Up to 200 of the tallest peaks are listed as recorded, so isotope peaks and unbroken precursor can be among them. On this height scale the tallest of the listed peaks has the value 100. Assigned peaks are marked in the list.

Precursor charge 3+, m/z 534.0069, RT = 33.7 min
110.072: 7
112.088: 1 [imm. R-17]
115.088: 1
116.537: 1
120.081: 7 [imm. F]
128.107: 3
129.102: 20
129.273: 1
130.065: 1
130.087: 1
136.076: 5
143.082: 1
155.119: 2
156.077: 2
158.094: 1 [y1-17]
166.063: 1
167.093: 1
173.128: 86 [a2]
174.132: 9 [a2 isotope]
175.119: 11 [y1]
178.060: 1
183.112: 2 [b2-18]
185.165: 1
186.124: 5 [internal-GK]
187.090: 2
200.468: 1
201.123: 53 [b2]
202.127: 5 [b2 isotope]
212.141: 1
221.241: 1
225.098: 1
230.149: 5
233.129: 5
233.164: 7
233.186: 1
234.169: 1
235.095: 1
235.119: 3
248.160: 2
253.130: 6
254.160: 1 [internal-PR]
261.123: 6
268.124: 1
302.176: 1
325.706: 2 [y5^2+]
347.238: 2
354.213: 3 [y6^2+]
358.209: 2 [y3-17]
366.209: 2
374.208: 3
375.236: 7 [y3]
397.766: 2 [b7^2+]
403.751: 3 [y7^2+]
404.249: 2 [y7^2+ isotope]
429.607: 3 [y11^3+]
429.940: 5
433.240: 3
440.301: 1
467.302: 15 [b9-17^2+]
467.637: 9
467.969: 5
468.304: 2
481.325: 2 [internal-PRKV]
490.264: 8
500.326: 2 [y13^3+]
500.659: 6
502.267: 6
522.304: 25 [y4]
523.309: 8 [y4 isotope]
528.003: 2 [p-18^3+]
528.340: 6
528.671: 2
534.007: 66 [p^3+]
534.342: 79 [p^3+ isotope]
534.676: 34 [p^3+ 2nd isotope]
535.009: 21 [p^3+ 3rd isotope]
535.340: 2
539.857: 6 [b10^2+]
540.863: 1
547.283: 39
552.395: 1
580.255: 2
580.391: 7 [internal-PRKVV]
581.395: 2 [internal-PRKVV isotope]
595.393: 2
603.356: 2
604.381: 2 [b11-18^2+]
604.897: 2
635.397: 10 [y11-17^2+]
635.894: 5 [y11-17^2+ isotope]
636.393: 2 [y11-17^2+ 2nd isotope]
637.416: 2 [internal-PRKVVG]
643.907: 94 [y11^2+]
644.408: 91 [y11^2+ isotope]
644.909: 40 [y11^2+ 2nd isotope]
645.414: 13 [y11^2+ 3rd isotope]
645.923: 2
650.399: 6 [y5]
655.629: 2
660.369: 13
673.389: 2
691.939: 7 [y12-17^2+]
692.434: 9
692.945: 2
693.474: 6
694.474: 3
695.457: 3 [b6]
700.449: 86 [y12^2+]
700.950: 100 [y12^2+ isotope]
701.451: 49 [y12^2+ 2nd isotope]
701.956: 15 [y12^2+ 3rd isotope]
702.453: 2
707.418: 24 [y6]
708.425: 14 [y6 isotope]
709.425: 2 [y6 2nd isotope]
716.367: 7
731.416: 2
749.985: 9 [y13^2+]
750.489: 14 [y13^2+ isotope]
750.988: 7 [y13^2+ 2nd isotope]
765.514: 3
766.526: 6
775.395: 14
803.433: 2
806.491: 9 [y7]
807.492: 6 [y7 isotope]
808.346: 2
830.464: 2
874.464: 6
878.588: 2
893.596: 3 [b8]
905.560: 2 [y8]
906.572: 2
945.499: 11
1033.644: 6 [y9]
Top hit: TVIPRKVVGKFSIR
Match confidence: very strong
Other possibilities: n/a
PTMs: none
Elemental formula: C74H130N22O17
Monoisotopic mass: 1598.9984 Da
Precursor error: +0.3 ppm
Cleavages seen: 11 of 13
Protein match: Cytosolic non-specific dipeptidase (CNDP2, Q96KP4)
Species: Homo sapiens
Residues whose order the peaks leave open: P4-R5, S12-I13

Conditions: The sample was obtained from Homo sapiens. Digestion: trypsin. Fragment ions were generated by HCD.